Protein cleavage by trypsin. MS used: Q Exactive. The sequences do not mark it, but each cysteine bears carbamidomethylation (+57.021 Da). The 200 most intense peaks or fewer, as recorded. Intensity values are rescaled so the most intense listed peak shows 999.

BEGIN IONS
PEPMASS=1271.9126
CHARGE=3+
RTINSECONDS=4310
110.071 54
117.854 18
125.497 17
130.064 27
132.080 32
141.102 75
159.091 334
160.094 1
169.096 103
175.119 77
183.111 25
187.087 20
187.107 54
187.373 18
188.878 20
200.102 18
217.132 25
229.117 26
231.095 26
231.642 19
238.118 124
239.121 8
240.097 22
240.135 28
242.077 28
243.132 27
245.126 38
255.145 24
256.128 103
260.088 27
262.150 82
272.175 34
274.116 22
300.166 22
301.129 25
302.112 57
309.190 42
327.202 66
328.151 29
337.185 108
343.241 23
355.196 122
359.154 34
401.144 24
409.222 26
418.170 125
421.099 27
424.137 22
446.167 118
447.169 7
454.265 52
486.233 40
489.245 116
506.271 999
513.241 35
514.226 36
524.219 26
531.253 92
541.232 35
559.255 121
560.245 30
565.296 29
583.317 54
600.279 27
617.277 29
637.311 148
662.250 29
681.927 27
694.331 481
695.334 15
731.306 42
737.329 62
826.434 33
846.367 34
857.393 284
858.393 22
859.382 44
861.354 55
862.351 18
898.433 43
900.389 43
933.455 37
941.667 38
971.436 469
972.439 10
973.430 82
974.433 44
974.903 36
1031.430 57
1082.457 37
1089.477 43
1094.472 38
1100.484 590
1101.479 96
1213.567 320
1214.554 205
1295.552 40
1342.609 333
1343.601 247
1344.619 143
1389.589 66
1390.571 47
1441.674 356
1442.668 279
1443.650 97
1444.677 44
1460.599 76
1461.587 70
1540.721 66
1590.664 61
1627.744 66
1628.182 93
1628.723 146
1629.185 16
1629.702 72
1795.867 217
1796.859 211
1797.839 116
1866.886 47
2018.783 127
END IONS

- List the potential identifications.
  GSDWLGDQDAIHYMTEQAPASVVELENYGMPFSR - 99%

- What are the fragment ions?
  imm(H)	110.071
int(AP-CO)	141.102
imm(W)	159.091
imm(W) isotope	160.094
int(AP)	169.096
y1	175.119
int(SV)	187.107
int(QA)	200.102
int(VE)	229.117
int(TE)	231.095
int(PAS-H2O)	238.118
int(PAS-H2O) isotope	239.121
int(APA)	240.135
b3-H2O	242.077
int(EL)	243.132
y2-NH3	245.126
int(PAS)	256.128
b3	260.088
y2	262.150
int(DW-CO)	274.116
int(HY)	301.129
int(DW)	302.112
int(PASV)	355.196
int(TEQ)	359.154
y3	409.222
a4	418.170
b4	446.167
b4 isotope	447.169
int(PASVV)	454.265
y8++	486.233
y4-NH3	489.245
y4	506.271
a5	531.253
b5-H2O	541.232
b5	559.255
y5	637.311
y6	694.331
y6 isotope	695.334
b7	731.306
y7	857.393
y7 isotope	858.393
y16++	898.433
y8	971.436
y8 isotope	972.439
y9-H2O	1082.457
y9	1100.484
y9 isotope	1101.479
y10	1213.567
b12	1295.552
y11	1342.609
y11 isotope	1343.601
y12	1441.674
y12 isotope	1442.668
y13	1540.721
y14	1627.744
y16	1795.867
y16 isotope	1796.859
y17	1866.886

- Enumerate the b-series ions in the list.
  b3, b4, b5, b7 and b12.

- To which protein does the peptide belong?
  Succinate dehydrogenase [ubiquinone] flavoprotein subunit, mitochondrial (Sdha, Q8K2B3), residues 129 to 162.